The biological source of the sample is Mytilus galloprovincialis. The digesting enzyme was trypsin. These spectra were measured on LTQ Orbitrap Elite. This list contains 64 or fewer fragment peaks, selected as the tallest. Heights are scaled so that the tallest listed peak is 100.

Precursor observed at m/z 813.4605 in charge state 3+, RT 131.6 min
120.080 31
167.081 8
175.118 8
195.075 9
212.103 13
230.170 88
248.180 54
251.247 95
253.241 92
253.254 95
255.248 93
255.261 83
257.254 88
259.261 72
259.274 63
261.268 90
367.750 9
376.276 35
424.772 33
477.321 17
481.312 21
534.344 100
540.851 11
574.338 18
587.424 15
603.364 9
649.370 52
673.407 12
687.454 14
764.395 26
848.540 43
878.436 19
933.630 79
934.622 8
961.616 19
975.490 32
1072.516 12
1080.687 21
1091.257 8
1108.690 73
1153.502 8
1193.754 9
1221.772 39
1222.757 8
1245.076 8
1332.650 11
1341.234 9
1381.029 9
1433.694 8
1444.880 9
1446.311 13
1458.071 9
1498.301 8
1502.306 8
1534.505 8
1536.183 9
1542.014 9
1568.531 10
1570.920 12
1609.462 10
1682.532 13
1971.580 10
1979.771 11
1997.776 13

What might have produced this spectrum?
[TMT6plex]-K[TMT6plex]FNLFLQNPNDN[Deamidated]GTK[TMT6plex] 0.99

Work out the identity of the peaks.
mz,ion
120.080,imm. F
230.170,intact tag
367.750,b2++
376.276,y1
424.772,b3++
477.321,y2
481.312,b4++
534.344,y3
587.424,b1
649.370,y4
764.395,y5
848.540,b3
878.436,y6
933.630,a4
961.616,b4
975.490,y7
1072.516,y8-NH3
1080.687,a5
1108.690,b5
1221.772,b6

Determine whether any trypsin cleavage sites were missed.
1, on the C-terminal side of K1.